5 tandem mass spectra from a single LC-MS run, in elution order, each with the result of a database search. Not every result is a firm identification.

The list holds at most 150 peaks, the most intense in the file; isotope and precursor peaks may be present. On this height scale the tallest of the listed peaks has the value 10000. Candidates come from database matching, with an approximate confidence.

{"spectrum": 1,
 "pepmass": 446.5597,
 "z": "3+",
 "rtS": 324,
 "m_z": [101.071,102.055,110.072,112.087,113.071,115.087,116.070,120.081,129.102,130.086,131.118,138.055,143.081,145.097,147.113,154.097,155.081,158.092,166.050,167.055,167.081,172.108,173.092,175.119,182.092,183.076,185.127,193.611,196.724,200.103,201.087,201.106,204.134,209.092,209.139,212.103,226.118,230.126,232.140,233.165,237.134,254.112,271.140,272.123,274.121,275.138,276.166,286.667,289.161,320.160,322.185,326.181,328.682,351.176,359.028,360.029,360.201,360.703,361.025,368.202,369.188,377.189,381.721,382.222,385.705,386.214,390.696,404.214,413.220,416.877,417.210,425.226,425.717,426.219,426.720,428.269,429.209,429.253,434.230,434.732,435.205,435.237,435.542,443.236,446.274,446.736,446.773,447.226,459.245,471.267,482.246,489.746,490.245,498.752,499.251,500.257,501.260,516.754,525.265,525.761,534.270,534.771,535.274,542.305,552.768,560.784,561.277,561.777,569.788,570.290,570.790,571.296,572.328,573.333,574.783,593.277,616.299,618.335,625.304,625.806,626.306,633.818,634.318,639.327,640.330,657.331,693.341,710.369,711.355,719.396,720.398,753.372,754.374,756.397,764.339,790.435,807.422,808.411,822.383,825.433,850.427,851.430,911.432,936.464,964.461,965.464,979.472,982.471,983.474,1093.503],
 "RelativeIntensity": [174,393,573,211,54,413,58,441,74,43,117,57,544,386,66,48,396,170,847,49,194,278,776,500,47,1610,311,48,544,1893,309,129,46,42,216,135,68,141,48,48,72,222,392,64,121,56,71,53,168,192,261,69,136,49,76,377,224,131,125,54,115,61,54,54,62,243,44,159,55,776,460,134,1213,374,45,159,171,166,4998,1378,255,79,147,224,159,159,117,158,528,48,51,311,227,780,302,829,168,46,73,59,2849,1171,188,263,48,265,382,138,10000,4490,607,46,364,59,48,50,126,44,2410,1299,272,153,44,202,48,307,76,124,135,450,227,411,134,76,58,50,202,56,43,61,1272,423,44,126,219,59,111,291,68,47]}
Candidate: AQAAEPNRGGPGGR
Est. probability: 99%
PTMs: none; Bond coverage: 13 of 13; Protein match: TAF6-like RNA polymerase II p300/CBP-associated factor-associated factor 65 kDa subunit 6L (TAF6L, Q9Y6J9); Species: Homo sapiens
Marked peaks: 101.071: immonium Q | 102.055: immonium E | 112.087: immonium R-NH3 | 115.087: internal AA-CO | 143.081: internal AA | 155.081: internal GP | 158.092: y(1)-NH3 | 172.108: a(2) | 173.092: internal AE-CO | 175.119: y(1) | 182.092: b(2)-H2O | 183.076: b(2)-NH3 | 193.611: y(4)^2 | 200.103: b(2) | 201.087: internal AE | 201.106: b(2) iso1 | 212.103: internal PN | 232.140: y(2) | 254.112: b(3)-NH3 | 271.140: b(3) | 272.123: internal AAE | 289.161: y(3) | 328.682: y(7)^2 | 368.202: y(4)-H2O | 369.188: y(4)-NH3 | 377.189: y(8)-NH3^2 | 385.705: y(8)^2 | 386.214: y(4) | 425.226: internal PNRG | 425.717: y(9)-NH3^2 | 426.219: y(9)-NH3^2 iso1 | 426.720: y(9)-NH3^2 iso2 | 434.230: y(9)^2 | 434.732: y(9)^2 iso1 | 435.237: y(9)^2 iso2 | 443.236: y(5) | 482.246: internal PNRGG | 489.746: y(10)-H2O^2 | 490.245: y(10)-H2O^2 iso1 | 498.752: y(10)^2 | 499.251: y(10)^2 iso1 | 500.257: y(6) | 501.260: y(6) iso1 | 525.761: y(11)-NH3^2 | 534.270: y(11)^2 | 534.771: y(11)^2 iso1 | 535.274: y(11)^2 iso2 | 560.784: y(12)-H2O^2 | 561.277: y(12)-NH3^2 | 561.777: y(12)-NH3^2 iso1 | 569.788: y(12)^2 | 570.290: y(12)^2 iso1 | 570.790: y(12)^2 iso2 | 571.296: y(12)^2 iso3 | 625.304: y(13)-NH3^2 | 625.806: y(13)-NH3^2 iso1 | 626.306: y(13)-NH3^2 iso2 | 633.818: y(13)^2 | 634.318: y(13)^2 iso1 | 639.327: y(7)-NH3 | 640.330: y(7)-NH3 iso1 | 753.372: y(8)-NH3 | 754.374: y(8)-NH3 iso1 | 850.427: y(9)-NH3 | 851.430: y(9)-NH3 iso1 | 979.472: y(10)-NH3

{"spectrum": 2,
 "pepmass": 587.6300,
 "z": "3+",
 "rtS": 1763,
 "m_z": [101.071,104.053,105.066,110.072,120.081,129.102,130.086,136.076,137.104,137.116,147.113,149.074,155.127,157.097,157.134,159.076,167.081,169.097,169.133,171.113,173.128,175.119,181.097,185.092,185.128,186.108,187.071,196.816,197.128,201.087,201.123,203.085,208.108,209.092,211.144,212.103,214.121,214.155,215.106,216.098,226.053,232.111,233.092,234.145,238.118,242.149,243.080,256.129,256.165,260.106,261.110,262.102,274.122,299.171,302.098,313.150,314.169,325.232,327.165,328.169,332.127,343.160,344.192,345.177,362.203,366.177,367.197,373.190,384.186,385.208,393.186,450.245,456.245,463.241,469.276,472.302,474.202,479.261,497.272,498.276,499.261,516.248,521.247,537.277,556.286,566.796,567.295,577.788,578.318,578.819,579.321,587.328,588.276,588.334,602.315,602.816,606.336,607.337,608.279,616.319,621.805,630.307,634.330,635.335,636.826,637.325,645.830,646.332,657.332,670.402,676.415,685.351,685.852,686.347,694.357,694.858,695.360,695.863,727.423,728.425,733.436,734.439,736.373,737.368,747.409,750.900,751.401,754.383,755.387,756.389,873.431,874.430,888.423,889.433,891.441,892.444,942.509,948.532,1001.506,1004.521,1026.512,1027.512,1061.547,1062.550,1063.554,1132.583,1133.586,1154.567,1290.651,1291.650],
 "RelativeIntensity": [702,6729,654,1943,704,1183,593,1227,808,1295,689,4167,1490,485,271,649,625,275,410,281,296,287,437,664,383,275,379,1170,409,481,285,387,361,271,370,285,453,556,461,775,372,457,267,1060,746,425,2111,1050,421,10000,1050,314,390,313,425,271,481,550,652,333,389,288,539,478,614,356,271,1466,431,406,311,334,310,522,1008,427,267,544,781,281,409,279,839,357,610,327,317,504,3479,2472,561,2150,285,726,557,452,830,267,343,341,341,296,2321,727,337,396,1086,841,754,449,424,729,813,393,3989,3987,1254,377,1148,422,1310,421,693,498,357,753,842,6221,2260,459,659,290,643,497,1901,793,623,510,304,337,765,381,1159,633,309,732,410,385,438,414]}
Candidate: MQLPSAAGLHPTGHQSK picked at isotope +1
Est. probability: 90%
PTMs: none; Bond coverage: 15 of 16; Protein match: Ribosome biogenesis regulatory protein homolog (RRS1, Q15050); Species: Homo sapiens
Marked peaks: 101.071: immonium Q | 104.053: immonium M | 110.072: immonium H | 129.102: y(1)-H2O | 130.086: y(1)-NH3 | 147.113: y(1) | 157.097: internal PS-CO | 159.076: internal SA | 167.081: internal PS-H2O | 171.113: internal GL | 185.092: internal PS | 211.144: internal LP | 214.155: internal QL-CO | 216.098: internal QS | 232.111: a(2) | 234.145: y(2) | 238.118: internal PSA-H2O | 242.149: internal QL | 243.080: b(2)-NH3 | 256.129: internal PSA | 260.106: b(2) | 261.110: b(2) iso1 | 327.165: internal PSAA | 328.169: internal PSAA iso1 | 344.192: y(3)-H2O | 345.177: y(3)-NH3 | 362.203: y(3) | 373.190: b(3) | 384.186: internal PSAAG | 393.186: internal HPTG | 463.241: y(14)^3 | 497.272: internal PSAAGL | 498.276: internal PSAAGL iso1 | 499.261: y(4) | 521.247: internal PTGHQ | 556.286: y(5) | 566.796: y(11)^2 | 567.295: y(11)^2 iso1 | 602.315: y(12)^2 | 602.816: y(12)^2 iso1 | 608.279: internal PTGHQS | 636.826: y(13)-H2O^2 | 637.325: y(13)-H2O^2 iso1 | 645.830: y(13)^2 | 646.332: y(13)^2 iso1 | 657.332: y(6) | 685.351: y(14)-H2O^2 | 685.852: y(14)-H2O^2 iso1 | 694.357: y(14)^2 | 694.858: y(14)^2 iso1 | 695.360: y(14)^2 iso2 | 695.863: y(14)^2 iso3 | 736.373: y(7)-H2O | 750.900: y(15)^2 | 751.401: y(15)^2 iso1 | 754.383: y(7) | 755.387: y(7) iso1 | 756.389: y(7) iso2 | 873.431: y(8)-H2O | 874.430: y(8)-H2O iso1 | 891.441: y(8) | 892.444: y(8) iso1 | 1004.521: y(9) | 1061.547: y(10) | 1062.550: y(10) iso1 | 1063.554: y(10) iso2 | 1132.583: y(11) | 1133.586: y(11) iso1 | 1290.651: y(13) | 1291.650: y(13) iso1

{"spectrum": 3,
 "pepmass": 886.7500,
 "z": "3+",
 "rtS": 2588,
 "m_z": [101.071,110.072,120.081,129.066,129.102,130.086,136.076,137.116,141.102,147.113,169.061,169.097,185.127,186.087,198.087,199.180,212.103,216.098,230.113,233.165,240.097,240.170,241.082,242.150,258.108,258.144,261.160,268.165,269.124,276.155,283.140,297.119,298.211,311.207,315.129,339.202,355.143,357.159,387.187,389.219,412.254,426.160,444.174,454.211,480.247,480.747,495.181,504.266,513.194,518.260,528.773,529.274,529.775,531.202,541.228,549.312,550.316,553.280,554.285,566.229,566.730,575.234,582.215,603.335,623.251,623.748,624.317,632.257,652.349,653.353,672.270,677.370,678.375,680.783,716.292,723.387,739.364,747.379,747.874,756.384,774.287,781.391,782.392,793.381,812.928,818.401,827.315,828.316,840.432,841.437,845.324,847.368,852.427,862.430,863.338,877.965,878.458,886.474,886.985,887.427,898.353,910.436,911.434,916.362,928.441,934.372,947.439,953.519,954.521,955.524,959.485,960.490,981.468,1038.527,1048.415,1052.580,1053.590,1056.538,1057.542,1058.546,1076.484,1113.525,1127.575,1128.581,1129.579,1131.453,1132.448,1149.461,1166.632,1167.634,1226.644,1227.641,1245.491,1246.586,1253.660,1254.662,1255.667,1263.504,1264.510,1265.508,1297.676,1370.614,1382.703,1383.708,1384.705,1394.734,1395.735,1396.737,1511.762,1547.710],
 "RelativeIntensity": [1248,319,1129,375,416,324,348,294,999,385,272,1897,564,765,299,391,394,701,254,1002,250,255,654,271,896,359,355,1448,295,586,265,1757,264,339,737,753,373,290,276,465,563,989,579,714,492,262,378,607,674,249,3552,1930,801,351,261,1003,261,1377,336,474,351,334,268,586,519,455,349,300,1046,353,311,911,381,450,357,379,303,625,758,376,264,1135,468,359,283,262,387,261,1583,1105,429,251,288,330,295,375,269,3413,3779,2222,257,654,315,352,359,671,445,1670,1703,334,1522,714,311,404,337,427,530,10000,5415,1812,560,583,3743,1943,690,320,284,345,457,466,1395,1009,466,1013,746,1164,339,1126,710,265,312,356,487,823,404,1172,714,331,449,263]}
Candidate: EGQESSSSAANTNPAVAPPC(+57.02)VVVEEK picked at isotope +1
Est. probability: 90%
PTMs: carbamidomethylation on C20; Bond coverage: 18 of 25; Protein match: Splicing factor, suppressor of white-apricot homolog (SFSWAP, Q12872); Species: Homo sapiens
Marked peaks: 101.071: immonium Q | 129.102: y(1)-H2O | 130.086: y(1)-NH3 | 141.102: internal PA-CO | 147.113: y(1) | 169.061: b(2)-H2O | 169.097: internal PA | 186.087: internal GQ | 198.087: internal NT-H2O | 212.103: internal NP | 216.098: internal NT | 230.113: internal SAA | 240.097: internal QE-H2O | 242.150: internal AVA | 258.108: internal QE | 258.144: y(2)-H2O | 268.165: internal PAV | 276.155: y(2) | 283.140: internal NPA | 297.119: b(3)-H2O | 298.211: internal VVV | 315.129: b(3) | 339.202: internal PAVA | 355.143: internal PPC(+57.02) | 357.159: internal PC(+57.02)V | 387.187: y(3)-H2O | 426.160: b(4)-H2O | 444.174: b(4) | 454.211: internal PPC(+57.02)V | 480.247: y(8)^2 | 480.747: y(8)^2 iso1 | 504.266: y(4) | 513.194: b(5)-H2O | 528.773: y(9)^2 | 529.274: y(9)^2 iso1 | 529.775: y(9)^2 iso2 | 531.202: b(5) | 553.280: internal PPC(+57.02)VV | 554.285: internal PPC(+57.02)VV iso1 | 603.335: y(5) | 652.349: internal PPC(+57.02)VVV | 653.353: internal PPC(+57.02)VVV iso1 | 774.287: b(8)-H2O | 845.324: b(9)-H2O | 862.430: y(7) | 863.338: b(9) | 916.362: b(10)-H2O | 934.372: b(10) | 959.485: y(8) | 960.490: y(8) iso1 | 1038.527: y(9)-H2O | 1048.415: b(11) | 1056.538: y(9) | 1057.542: y(9) iso1 | 1058.546: y(9) iso2 | 1127.575: y(10) | 1128.581: y(10) iso1 | 1129.579: y(10) iso2 | 1131.453: b(12)-H2O | 1132.448: b(12)-H2O iso1 | 1149.461: b(12) | 1226.644: y(11) | 1227.641: y(11) iso1 | 1245.491: b(13)-H2O | 1263.504: b(13) | 1264.510: b(13) iso1 | 1265.508: b(13) iso2 | 1297.676: y(12) | 1394.734: y(13) | 1395.735: y(13) iso1 | 1396.737: y(13) iso2

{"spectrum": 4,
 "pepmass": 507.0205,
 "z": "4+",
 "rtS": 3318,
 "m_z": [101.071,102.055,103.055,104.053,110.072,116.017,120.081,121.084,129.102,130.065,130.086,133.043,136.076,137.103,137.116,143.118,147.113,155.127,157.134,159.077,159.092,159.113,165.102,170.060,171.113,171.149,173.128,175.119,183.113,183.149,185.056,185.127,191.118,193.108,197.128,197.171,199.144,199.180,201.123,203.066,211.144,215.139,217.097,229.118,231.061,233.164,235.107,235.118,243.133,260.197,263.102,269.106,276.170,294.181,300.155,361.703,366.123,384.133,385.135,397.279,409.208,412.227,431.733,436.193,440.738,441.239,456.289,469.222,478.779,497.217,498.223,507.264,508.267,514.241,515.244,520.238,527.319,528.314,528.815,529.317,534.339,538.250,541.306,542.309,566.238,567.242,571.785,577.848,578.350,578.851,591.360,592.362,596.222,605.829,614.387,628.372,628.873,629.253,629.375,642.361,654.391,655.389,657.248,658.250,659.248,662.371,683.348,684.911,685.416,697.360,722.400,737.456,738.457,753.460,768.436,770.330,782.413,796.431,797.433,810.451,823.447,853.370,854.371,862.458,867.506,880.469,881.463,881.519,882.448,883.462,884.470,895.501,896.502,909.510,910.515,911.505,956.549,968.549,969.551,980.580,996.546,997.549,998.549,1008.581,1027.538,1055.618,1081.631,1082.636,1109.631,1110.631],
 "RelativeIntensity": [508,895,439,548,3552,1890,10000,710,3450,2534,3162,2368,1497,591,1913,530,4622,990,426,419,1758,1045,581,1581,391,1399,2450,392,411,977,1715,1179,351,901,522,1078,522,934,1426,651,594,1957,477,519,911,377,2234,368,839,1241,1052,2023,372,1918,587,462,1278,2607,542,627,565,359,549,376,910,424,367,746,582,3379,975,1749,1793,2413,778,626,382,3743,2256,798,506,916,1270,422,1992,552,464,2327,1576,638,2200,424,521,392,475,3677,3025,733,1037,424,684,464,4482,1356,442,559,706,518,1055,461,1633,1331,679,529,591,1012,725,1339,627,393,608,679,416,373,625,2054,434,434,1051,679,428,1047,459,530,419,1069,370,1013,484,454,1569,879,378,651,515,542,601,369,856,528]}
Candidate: HMDLC(+57.02)LTVVDRAPGSLIK
Est. probability: 99%
PTMs: carbamidomethylation on C5; Bond coverage: 11 of 17; Protein match: Polypeptide N-acetylgalactosaminyltransferase 2 (GALNT2, Q10471); Species: Homo sapiens
Marked peaks: 104.053: immonium M | 110.072: immonium H | 129.102: y(1)-H2O | 130.086: y(1)-NH3 | 133.043: immonium C(cam) | 147.113: y(1) | 260.197: y(2) | 269.106: b(2) | 366.123: b(3)-H2O | 384.133: b(3) | 385.135: b(3) iso1 | 436.193: b(7)^2 | 469.222: a(4) | 478.779: y(9)^2 | 497.217: b(4) | 498.223: b(4) iso1 | 528.314: y(10)^2 | 528.815: y(10)^2 iso1 | 529.317: y(10)^2 iso2 | 577.848: y(11)^2 | 578.350: y(11)^2 iso1 | 578.851: y(11)^2 iso2 | 614.387: y(6) | 628.372: y(12)^2 | 628.873: y(12)^2 iso1 | 629.253: a(5) | 629.375: y(12)^2 iso2 | 657.248: b(5) | 658.250: b(5) iso1 | 659.248: b(5) iso2 | 684.911: y(13)^2 | 770.330: b(6) | 853.370: b(7)-H2O | 854.371: b(7)-H2O iso1 | 956.549: y(9) | 1055.618: y(10)

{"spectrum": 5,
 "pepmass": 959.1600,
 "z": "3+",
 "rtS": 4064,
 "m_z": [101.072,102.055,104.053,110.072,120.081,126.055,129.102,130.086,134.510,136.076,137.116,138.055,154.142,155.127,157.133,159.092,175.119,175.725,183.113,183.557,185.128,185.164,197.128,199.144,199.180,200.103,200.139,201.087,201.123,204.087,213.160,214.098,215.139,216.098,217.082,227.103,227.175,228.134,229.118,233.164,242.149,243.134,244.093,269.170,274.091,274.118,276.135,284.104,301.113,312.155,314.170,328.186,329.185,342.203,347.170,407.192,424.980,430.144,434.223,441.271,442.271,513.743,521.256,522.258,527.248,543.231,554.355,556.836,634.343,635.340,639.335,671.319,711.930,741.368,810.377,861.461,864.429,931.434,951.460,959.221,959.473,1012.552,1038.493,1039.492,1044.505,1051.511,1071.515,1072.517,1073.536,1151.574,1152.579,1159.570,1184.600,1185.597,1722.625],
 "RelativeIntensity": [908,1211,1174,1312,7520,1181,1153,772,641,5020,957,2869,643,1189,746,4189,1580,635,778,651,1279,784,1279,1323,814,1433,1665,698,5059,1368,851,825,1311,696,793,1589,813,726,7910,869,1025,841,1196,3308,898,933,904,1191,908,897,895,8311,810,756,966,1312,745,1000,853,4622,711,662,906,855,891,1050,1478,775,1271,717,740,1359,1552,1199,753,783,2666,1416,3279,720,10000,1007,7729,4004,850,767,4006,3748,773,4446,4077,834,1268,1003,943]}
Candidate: DLVLLSEIEVAQAN(+0.98)DIISSTEISSAEK
Est. probability: 45%
Other possibilities: DLVLLSEIEVAQ(+0.98)ANDIISSTEISSAEK [40%]; DLVLLSEIEVAQANDIISSTEISSAEK picked at isotope +1 [5%]
Protein match: Microtubule-associated protein 4 (MAP4, P27816); Species: Homo sapiens
Marked peaks for the first candidate: 101.072: immonium Q | 102.055: immonium E | 129.102: y(1)-H2O | 130.086: y(1)-NH3 | 201.123: a(2) | 229.118: b(2) | 328.186: b(3) | 329.185: y(3)-H2O | 342.203: internal IEV | 434.223: y(4) | 441.271: b(4) | 442.271: b(4) iso1 | 521.256: y(5) | 554.355: b(5) | 634.343: y(6) | 864.429: y(8) | 951.460: y(9) | 1012.552: b(9) | 1038.493: y(10) | 1039.492: y(10) iso1 | 1151.574: y(11) | 1152.579: y(11) iso1

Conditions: The biological material was derived from Homo sapiens. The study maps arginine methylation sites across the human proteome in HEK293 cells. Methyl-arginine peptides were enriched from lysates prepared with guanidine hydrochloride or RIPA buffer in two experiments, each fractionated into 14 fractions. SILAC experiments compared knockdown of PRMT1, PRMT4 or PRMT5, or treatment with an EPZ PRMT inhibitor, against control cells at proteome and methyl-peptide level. Sample details: strain: HEK293; material: cells; extract: total proteome; method: SILAC labelling; fraction: 09. The protease here was trypsin. Frag. method: HCD.